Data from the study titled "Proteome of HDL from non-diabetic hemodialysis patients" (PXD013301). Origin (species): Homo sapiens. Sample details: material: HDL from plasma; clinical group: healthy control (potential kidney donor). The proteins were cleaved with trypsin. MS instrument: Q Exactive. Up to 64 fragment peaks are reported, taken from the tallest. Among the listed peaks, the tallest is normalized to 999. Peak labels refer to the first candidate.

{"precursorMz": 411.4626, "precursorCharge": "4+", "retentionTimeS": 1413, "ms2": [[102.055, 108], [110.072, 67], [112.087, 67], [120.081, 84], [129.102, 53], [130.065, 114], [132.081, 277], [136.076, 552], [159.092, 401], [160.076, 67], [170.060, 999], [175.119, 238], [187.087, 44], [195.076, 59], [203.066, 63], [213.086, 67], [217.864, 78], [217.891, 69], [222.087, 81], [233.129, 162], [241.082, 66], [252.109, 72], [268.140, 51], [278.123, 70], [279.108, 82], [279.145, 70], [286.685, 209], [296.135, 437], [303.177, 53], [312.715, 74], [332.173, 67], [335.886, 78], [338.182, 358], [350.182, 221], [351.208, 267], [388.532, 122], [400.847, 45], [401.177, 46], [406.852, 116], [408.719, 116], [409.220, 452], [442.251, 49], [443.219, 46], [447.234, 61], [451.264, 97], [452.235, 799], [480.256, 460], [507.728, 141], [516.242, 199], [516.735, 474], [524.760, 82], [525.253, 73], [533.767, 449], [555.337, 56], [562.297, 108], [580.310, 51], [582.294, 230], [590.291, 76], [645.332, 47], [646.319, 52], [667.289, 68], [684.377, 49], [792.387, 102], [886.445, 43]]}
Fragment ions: 452.235 y7 2+, 136.076 immonium Y, 480.256 b4, 409.220 b3, 533.767 y8 2+, 296.135 b2, 351.208 y5 2+, 175.119 y1, 582.294 y9 2+, 286.685 y4 2+, 388.532 y9 3+, 408.719 y6 2+, 102.055 immonium E, 524.760 y8-H2O 2+, 525.253 y8-NH3 2+, 278.123 b2-H2O, 112.087 immonium R-NH3, 110.072 immonium H, 203.066 int(SD), 555.337 y4-NH3, 303.177 y2, 268.140 a2, 442.251 y3-NH3, 684.377 y5-NH3, 886.445 y7-NH3
Hits:
1. TH[Carbamidomethyl]LAPYSDELRQR, 40%
2. [Carbamidomethyl]-THLAPYSDELRQR, 35%
These differ only in where the modification sits.
Observed mass: 1641.821 Da